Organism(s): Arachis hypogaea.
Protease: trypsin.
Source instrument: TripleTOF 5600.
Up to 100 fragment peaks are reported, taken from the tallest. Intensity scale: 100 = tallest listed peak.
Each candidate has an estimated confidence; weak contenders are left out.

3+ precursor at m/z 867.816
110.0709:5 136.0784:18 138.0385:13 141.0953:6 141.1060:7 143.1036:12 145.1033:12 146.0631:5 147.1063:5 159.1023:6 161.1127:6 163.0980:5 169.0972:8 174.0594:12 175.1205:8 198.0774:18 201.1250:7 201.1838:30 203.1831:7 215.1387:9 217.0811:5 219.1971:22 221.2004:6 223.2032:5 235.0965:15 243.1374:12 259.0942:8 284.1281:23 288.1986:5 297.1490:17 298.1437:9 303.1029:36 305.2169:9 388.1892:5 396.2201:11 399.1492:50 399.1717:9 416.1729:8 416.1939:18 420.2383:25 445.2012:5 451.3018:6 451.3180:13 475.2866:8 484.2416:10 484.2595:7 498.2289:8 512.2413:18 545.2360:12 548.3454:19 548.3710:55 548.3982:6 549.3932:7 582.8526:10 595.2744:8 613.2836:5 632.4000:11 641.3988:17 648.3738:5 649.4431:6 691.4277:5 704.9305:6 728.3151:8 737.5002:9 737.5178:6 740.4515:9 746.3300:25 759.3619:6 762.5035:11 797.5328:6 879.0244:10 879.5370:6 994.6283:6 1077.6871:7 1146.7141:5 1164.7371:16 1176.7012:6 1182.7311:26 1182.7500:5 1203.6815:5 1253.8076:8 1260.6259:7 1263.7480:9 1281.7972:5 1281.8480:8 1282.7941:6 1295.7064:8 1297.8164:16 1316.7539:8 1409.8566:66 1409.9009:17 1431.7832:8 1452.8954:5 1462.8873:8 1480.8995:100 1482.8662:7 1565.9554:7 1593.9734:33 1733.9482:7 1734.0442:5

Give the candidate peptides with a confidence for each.
[+304.2054]-K[+304.2054]GSITSVQAIYVPADDLTD (confident, 99%)

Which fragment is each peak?
y2 +TD: 235.0965
y7: 746.3300
b1 +[+304.2054]-K[+304.2054]: 737.5178
b5²⁺: 548.3454
b6 +S: 1182.7311
b7 +V: 1281.7972
b7²⁺: 641.3988
b8 +Q: 1409.8566
b9 +A: 1480.8995
b10 +I: 1593.9734
b11²⁺ +Y: 879.0244
y2-H2O: 217.0811
y4-H2O: 445.2012
y7-H2O: 728.3151
b5-H2O: 1077.6871
b6-H2O: 1164.7371
b6-H2O²⁺: 582.8526
b7-H2O²⁺: 632.4000
b9-H2O: 1462.8873
a7: 1253.8076
a9: 1452.8954
int PADD: 399.1492
int PADDLT: 613.2836
Imm-Y: 136.0784
b7 isotope: 1282.7941

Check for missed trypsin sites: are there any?
1 found, after K1.